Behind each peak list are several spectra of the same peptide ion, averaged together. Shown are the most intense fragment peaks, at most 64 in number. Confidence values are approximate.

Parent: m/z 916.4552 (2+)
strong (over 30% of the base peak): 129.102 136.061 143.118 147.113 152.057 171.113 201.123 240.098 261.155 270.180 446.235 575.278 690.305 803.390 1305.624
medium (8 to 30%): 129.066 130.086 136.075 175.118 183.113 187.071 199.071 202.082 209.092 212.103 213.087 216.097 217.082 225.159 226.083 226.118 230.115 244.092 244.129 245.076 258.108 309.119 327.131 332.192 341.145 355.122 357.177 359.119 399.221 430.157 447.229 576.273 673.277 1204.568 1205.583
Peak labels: y1 +K = 147.113, y2 +N = 261.155, y3 +A = 332.192, y4 +N = 446.235, y5 +E = 575.278, y6 +N[Deamidated] = 690.305, y7 +L = 803.390, y11 = 1204.568, y12 +T = 1305.624, b2 +GL = 171.113, b3 +V = 270.180, b4 +E = 399.221, y1-H2O = 129.102, y1-NH3 = 130.086, y2-NH3 = 244.129, y6-NH3 = 673.277, a2 = 143.118, internal SL-H2O = 183.113, internal SL = 201.123, internal NS = 202.082, internal QT-H2O = 212.103, internal TN = 216.097, internal N[Deamidated]E-CO = 217.082, internal EN-H2O = 226.083, internal QT = 230.115, internal EQ-H2O = 240.098, internal EN = 244.092, internal N[Deamidated]E = 245.076, internal EQ = 258.108, internal VEQ = 357.177, internal N[Deamidated]EN = 359.119, internal N[Deamidated]ENA = 430.157, y5 isotope = 576.273, y11 isotope = 1205.583
Best candidate: GLVEQTNSSLLN[Deamidated]ENANK, 70% / GLVEQTNSSLLNEN[Deamidated]ANK, 25%

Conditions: The analysed material came from Escherichia coli. Note that fragmentation was by HCD.